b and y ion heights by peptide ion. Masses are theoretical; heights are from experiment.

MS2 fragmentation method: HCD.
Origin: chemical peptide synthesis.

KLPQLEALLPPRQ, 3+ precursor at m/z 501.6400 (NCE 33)
1. 147.076;12 <y1>
2. 242.186;3 <b2>
3. 249.145;21 <y4^2>
4. 303.178;3 <y2>
5. 305.687;1 <y5^2>
6. 355.216;5 <b6^2>
7. 390.734;5 <b7^2>
8. 400.230;11 <y3>
9. 447.276;2 <b8^2>
10. 467.298;3 <b4>
11. 497.283;100 <y4>
12. 580.382;3 <b5>
13. 610.367;16 <y5>
14. 709.424;6 <b6>
15. 723.451;3 <y6>
16. 780.461;19 <b7>
17. 794.488;3 <y7>
18. 893.545;20 <b8>
19. 1006.630;2 <b9>

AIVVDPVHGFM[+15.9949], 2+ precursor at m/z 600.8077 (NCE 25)
1. 166.053;6 <y1>
2. 185.128;75 <b2>
3. 284.197;61 <b3>
4. 352.165;3 <y6^2>
5. 370.143;2 <y3>
6. 383.265;11 <b4>
7. 409.679;3 <y7^2>
8. 459.213;4 <y8^2>
9. 498.292;6 <b5>
10. 507.202;13 <y4>
11. 508.747;26 <y9^2>
12. 565.289;2 <y10^2>
13. 606.270;2 <y5>
14. 703.323;62 <y6>
15. 818.350;100 <y7>
16. 831.472;1 <b8>
17. 917.419;100 <y8>
18. 1016.487;80 <y9>
19. 1035.562;4 <b10>

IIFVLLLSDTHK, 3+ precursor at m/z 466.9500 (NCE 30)
1. 147.113;12 <y1>
2. 227.175;54 <b2>
3. 284.172;19 <y2>
4. 350.685;5 <y6^2>
5. 374.244;25 <b3>
6. 385.219;27 <y3>
7. 407.227;4 <y7^2>
8. 463.769;17 <y8^2>
9. 473.312;48 <b4>
10. 500.246;13 <y4>
11. 513.303;10 <y9^2>
12. 586.396;17 <b5>
13. 586.837;15 <y10^2>
14. 587.278;94 <y5>
15. 643.379;4 <y11^2>
16. 700.362;100 <y6>
17. 813.446;66 <y7>
18. 926.531;92 <y8>
19. 1025.599;16 <y9>

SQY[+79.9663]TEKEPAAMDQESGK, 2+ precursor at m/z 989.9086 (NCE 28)
1. 204.134;5 <y2>
2. 216.098;13 <b2>
3. 291.166;26 <y3>
4. 420.209;7 <y4>
5. 459.128;24 <b3>
6. 548.267;22 <y5>
7. 560.175;13 <b4>
8. 663.294;17 <y6>
9. 689.218;19 <b5>
10. 794.335;22 <y7>
11. 817.313;7 <b6>
12. 865.372;18 <y8>
13. 882.363;21 <y15^2>
14. 946.355;44 <b7>
15. 1033.462;100 <y10>
16. 1114.445;6 <b9>
17. 1162.505;39 <y11>
18. 1185.482;7 <b10>
19. 1290.599;17 <y12>
20. 1431.550;12 <b12>

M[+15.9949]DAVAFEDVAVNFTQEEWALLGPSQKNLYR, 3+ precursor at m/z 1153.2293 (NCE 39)
1. 175.119;11 <y1>
2. 263.070;90 <b2>
3. 334.107;100 <b3>
4. 338.182;4 <y2>
5. 433.175;13 <b4>
6. 451.266;3 <y3>
7. 504.212;4 <b5>
8. 565.309;8 <y4>
9. 588.330;1 <y10^2>
10. 693.404;6 <y5>
11. 821.463;4 <y6>
12. 908.495;3 <y7>
13. 1005.548;21 <y8>
14. 1062.569;51 <y9>
15. 1175.653;22 <y10>
16. 1288.737;17 <y11>
17. 1359.774;12 <y12>
18. 1545.854;8 <y13>
19. 1674.896;5 <y14>
20. 1803.939;1 <y15>

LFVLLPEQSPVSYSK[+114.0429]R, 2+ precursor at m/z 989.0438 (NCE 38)
1. 175.119;6 <y1>
2. 261.160;70 <b2>
3. 360.228;56 <b3>
4. 417.257;2 <y2>
5. 473.312;9 <b4>
6. 504.289;5 <y3>
7. 667.352;4 <y4>
8. 696.349;2 <y11^2>
9. 754.384;8 <y5>
10. 853.453;2 <y6>
11. 932.502;1 <y15^2>
12. 950.505;24 <y7>
13. 1037.537;15 <y8>
14. 1165.596;12 <y9>
15. 1294.639;7 <y10>
16. 1391.691;100 <y11>
17. 1504.775;9 <y12>
18. 1617.859;3 <y13>

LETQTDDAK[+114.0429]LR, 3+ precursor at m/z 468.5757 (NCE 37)
1. 175.119;58 <y1>
2. 243.134;51 <b2>
3. 265.674;2 <y3^2>
4. 288.203;82 <y2>
5. 301.193;3 <y4^2>
6. 344.182;7 <b3>
7. 530.341;63 <y3>
8. 601.378;88 <y4>
9. 716.405;87 <y5>
10. 831.432;65 <y6>
11. 932.480;100 <y7>
12. 1060.538;6 <y8>

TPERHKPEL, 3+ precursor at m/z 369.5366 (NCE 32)
1. 132.102;37 <y1>
2. 199.108;74 <b2>
3. 261.145;11 <y2>
4. 358.197;89 <y3>
5. 375.206;9 <b6^2>
6. 390.230;9 <y6^2>
7. 423.733;28 <b7^2>
8. 454.751;39 <y7^2>
9. 484.251;5 <b4>
10. 486.292;14 <y4>
11. 503.277;100 <y8^2>
12. 621.310;9 <b5>
13. 749.405;14 <b6>
14. 779.452;11 <y6>
15. 908.495;11 <y7>

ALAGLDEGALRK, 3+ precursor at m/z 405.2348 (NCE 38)
1. 147.113;7 <y1>
2. 185.128;47 <b2>
3. 244.171;3 <y4^2>
4. 256.166;2 <b3>
5. 272.682;5 <y5^2>
6. 303.214;12 <y2>
7. 313.187;2 <b4>
8. 337.203;5 <y6^2>
9. 394.717;10 <y7^2>
10. 451.259;5 <y8^2>
11. 479.769;6 <y9^2>
12. 487.335;15 <y4>
13. 515.288;2 <y10^2>
14. 544.357;100 <y5>
15. 673.399;70 <y6>
16. 788.426;87 <y7>
17. 798.399;2 <b9>
18. 901.510;7 <y8>
19. 958.532;9 <y9>
20. 1029.569;2 <y10>

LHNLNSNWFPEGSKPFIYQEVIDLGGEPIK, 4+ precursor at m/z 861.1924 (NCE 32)
1. 147.113;22 <y1>
2. 251.150;39 <b2>
3. 260.197;6 <y2>
4. 357.250;93 <y3>
5. 365.193;20 <b3>
6. 478.277;43 <b4>
7. 486.292;10 <y4>
8. 490.241;27 <b8^2>
9. 542.267;5 <b14^3>
10. 543.314;23 <y5>
11. 592.320;19 <b5>
12. 600.335;83 <y6>
13. 661.336;7 <b17^3>
14. 679.352;10 <b6>
15. 713.419;63 <y7>
16. 793.395;73 <b7>
17. 828.446;100 <y8>
18. 860.961;5 <y15^2>
19. 909.488;5 <y16^2>
20. 941.530;87 <y9>
21. 979.474;87 <b8>
22. 991.500;8 <b17^2>
23. 1040.599;31 <y10>
24. 1045.562;5 <y19^2>
25. 1073.031;5 <b18^2>
26. 1126.543;57 <b9>
27. 1158.610;76 <y21^2>
28. 1169.641;30 <y11>
29. 1201.582;11 <b20^2>
30. 1232.144;6 <y22^2>
31. 1297.700;9 <y12>
32. 1460.763;16 <y13>
33. 1817.968;19 <y16>

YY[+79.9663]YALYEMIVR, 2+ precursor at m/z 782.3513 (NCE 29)
1. 175.119;17 <y1>
2. 274.187;5 <y2>
3. 387.271;4 <y3>
4. 407.100;88 <b2>
5. 518.312;18 <y4>
6. 570.164;44 <b3>
7. 641.201;40 <b4>
8. 647.354;29 <y5>
9. 754.285;15 <b5>
10. 810.418;90 <y6>
11. 923.502;69 <y7>
12. 994.539;60 <y8>
13. 1157.602;100 <y9>
14. 1400.632;14 <y10>

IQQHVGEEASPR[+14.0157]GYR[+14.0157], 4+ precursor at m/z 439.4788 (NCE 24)
1. 242.150;10 <b2>
2. 254.137;3 <b4^2>
3. 303.672;3 <b5^2>
4. 370.208;1 <b3>
5. 382.214;4 <y6^2>
6. 416.883;4 <y11^3>
7. 417.733;15 <y7^2>
8. 462.569;24 <y12^3>
9. 482.254;14 <y8^2>
10. 505.255;26 <y13^3>
11. 507.267;12 <b4>
12. 546.775;12 <y9^2>
13. 547.941;60 <y14^3>
14. 575.286;100 <y10^2>
15. 624.820;41 <y11^2>
16. 693.350;25 <y12^2>

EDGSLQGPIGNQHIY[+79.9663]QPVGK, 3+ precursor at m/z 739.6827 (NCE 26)
1. 147.113;2 <y1>
2. 204.134;7 <y2>
3. 245.077;3 <b2>
4. 302.098;2 <b3>
5. 389.130;4 <b4>
6. 400.255;8 <y4>
7. 502.214;5 <b5>
8. 630.273;3 <b6>
9. 632.298;2 <y10^2>
10. 660.808;18 <y11^2>
11. 687.294;1 <b7>
12. 717.350;3 <y12^2>
13. 765.877;29 <y13^2>
14. 771.344;3 <y6>
15. 794.388;100 <y14^2>
16. 858.417;6 <y15^2>
17. 884.428;2 <y7>
18. 897.431;3 <b9>
19. 914.959;12 <y16^2>
20. 958.475;4 <y17^2>
21. 986.986;8 <y18^2>
22. 1021.487;2 <y8>

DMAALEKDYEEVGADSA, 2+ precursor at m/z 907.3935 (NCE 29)
1. 177.087;71 <y2>
2. 247.075;58 <b2>
3. 292.114;40 <y3>
4. 318.112;100 <b3>
5. 389.149;94 <b4>
6. 420.173;50 <y5>
7. 502.233;39 <b5>
8. 519.241;53 <y6>
9. 583.755;16 <b10^2>
10. 631.276;33 <b6>
11. 648.284;49 <y7>
12. 726.322;15 <b13^2>
13. 874.398;32 <b8>
14. 1037.461;35 <b9>
15. 1166.503;41 <b10>
16. 1295.546;56 <b11>
17. 1312.554;11 <y12>
18. 1394.614;24 <b12>